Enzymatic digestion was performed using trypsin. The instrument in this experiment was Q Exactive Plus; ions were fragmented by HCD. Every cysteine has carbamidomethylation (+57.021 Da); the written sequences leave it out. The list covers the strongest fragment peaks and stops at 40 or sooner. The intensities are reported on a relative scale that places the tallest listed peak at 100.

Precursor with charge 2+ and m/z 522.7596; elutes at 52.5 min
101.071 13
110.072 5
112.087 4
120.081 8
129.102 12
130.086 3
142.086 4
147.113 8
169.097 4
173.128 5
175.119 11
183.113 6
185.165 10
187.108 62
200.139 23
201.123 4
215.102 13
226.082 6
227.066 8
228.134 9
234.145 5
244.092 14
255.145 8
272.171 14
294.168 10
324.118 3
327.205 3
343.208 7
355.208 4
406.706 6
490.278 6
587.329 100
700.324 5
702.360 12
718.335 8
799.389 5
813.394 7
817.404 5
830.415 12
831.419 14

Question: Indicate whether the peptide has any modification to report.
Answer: None.

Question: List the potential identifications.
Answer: DVQDPFAPR
Est. probability: 99%

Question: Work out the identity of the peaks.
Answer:
y1	175.119
y2	272.171
y3	343.208
y4	490.278
y5	587.329
y5 2+	294.168
y6	702.360
y7	830.415
b2	215.102
y2-NH3	255.145
y7-NH3	813.394
y7-H2O 2+	406.706
a2	187.108
int. AP	169.097
int. VQ-CO	200.139
int. VQ	228.134
int. QD	244.092
Imm-Q	101.071
Imm-R-NH3	112.087
Imm-F	120.081

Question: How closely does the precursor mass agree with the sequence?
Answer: The calculated m/z is 522.7591, so the error is +1.0 ppm.

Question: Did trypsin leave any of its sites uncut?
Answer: Missed cleavages: none.

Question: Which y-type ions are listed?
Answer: y1, y2, y3, y4, y5, y6 and y7.

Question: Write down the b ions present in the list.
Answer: b2.